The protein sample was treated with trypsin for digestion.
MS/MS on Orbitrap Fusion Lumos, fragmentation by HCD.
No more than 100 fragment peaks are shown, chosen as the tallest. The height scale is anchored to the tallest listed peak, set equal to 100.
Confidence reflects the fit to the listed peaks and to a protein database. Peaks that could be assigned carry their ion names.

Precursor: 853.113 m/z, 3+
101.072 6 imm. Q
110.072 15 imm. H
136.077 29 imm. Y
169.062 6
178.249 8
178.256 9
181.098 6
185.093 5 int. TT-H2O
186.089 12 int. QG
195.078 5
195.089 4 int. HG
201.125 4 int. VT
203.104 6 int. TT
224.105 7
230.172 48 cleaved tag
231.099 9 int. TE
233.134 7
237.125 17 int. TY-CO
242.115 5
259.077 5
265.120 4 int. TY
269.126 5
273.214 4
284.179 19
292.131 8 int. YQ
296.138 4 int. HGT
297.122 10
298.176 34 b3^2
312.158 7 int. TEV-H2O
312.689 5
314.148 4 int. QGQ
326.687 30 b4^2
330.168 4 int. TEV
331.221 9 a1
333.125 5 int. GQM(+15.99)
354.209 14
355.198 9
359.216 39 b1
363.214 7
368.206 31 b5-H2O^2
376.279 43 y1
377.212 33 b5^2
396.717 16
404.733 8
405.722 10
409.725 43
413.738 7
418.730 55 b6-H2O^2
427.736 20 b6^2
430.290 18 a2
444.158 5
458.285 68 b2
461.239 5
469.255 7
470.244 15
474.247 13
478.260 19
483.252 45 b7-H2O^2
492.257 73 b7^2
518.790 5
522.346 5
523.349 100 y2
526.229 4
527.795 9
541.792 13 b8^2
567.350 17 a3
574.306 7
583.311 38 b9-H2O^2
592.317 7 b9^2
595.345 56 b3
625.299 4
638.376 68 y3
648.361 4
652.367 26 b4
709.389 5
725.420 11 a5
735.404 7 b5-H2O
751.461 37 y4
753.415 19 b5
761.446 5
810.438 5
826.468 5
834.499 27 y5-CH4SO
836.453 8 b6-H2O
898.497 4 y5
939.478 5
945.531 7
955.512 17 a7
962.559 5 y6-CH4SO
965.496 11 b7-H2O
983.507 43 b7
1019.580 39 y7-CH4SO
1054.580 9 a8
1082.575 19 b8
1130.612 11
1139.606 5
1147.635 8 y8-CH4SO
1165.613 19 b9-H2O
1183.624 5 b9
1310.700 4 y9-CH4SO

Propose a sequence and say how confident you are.
* (+229.16)-EVHGTTEVTYQGQM(+15.99)IDFK(+229.16) - 0.99

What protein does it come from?
Lysine--tRNA ligase (lysS, B8FZE8), residues 286 to 303.